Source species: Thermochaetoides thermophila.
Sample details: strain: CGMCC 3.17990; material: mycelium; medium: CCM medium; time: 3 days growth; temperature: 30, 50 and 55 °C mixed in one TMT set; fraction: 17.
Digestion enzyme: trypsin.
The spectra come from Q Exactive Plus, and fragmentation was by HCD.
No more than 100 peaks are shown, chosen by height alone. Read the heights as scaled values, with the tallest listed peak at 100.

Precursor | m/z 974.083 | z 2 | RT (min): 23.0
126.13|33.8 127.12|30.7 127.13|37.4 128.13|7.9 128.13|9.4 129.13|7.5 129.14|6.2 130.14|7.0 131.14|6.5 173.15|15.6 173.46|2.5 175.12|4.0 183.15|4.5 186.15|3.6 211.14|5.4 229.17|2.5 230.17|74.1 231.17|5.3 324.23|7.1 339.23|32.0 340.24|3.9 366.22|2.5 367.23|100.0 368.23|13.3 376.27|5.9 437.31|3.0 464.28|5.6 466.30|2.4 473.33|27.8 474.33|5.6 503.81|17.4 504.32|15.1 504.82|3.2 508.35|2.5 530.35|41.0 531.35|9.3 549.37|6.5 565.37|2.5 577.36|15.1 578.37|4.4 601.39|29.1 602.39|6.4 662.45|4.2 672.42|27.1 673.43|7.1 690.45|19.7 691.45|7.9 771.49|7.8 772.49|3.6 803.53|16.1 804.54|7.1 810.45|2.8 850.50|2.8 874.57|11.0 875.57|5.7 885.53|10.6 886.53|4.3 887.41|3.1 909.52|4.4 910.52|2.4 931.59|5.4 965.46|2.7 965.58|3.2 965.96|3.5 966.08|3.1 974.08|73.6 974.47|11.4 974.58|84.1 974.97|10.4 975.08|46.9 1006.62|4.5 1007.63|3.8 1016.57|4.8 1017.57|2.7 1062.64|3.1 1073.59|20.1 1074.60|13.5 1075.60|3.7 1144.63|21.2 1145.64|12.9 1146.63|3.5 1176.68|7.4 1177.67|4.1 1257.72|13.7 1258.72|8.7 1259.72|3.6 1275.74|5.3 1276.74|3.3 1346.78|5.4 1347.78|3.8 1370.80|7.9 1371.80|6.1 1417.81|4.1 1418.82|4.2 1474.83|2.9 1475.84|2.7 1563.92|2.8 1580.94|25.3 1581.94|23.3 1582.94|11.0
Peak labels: 126.13 = reporter ion, 127.12 = reporter ion, 127.13 = reporter ion, 128.13 = reporter ion, 128.13 = reporter ion, 129.13 = reporter ion, 129.14 = reporter ion, 130.14 = reporter ion, 131.14 = reporter ion, 183.15 = int(PI-CO), 211.14 = int(PI), 230.17 = intact tag, 231.17 = intact tag iso1, 324.23 = int(PIL), 339.23 = a1, 340.24 = a1 iso1, 367.23 = b1, 368.23 = b1 iso1, 376.27 = y1, 437.31 = int(PILL), 464.28 = b2, 466.30 = b7++, 473.33 = y2, 474.33 = y2 iso1, 508.35 = int(PILLA), 530.35 = y3, 531.35 = y3 iso1, 549.37 = a3, 565.37 = int(PILLAG), 577.36 = b3, 578.37 = b3 iso1, 601.39 = y4, 602.39 = y4 iso1, 662.45 = a4, 672.42 = y5, 673.43 = y5 iso1, 690.45 = b4, 691.45 = b4 iso1, 771.49 = y6, 772.49 = y6 iso1, 803.53 = b5, 804.54 = b5 iso1, 874.57 = b6, 875.57 = b6 iso1, 885.53 = y7, 886.53 = y7 iso1, 931.59 = b7, 965.58 = parent-NH3++, 966.08 = parent-NH3++ iso1, 974.08 = parent++, 974.58 = parent++ iso1, 975.08 = parent++ iso2, 1016.57 = y8, 1017.57 = y8 iso1, 1062.64 = b8, 1073.59 = y9, 1074.60 = y9 iso1, 1075.60 = y9 iso2, 1144.63 = y10, 1145.64 = y10 iso1, 1146.63 = y10 iso2, 1176.68 = b9, 1177.67 = b9 iso1, 1257.72 = y11, 1258.72 = y11 iso1, 1259.72 = y11 iso2, 1275.74 = b10, 1276.74 = b10 iso1, 1346.78 = b11, 1347.78 = b11 iso1, 1370.80 = y12, 1371.80 = y12 iso1, 1417.81 = b12, 1418.82 = b12 iso1, 1474.83 = b13, 1475.84 = b13 iso1, 1563.92 = y14-NH3, 1580.94 = y14, 1581.94 = y14 iso1, 1582.94 = y14 iso2
Likeliest peptide: [+229.1629]-HPILLAGMNVAAGPK[+229.1629] (confidence 0.99)
Modified residues: a TMT 6/10/11-plex tag on the N-terminus and a TMT 6/10/11-plex tag on K15
Chemical formula: C83[13C]8H153N21[15N]2O21S
Calculated mass: 1946.1541 Da
Share of listed intensity explained: 91%
Backbone bonds with an ion: 14 of 14
Taxon: Chaetomium thermophilum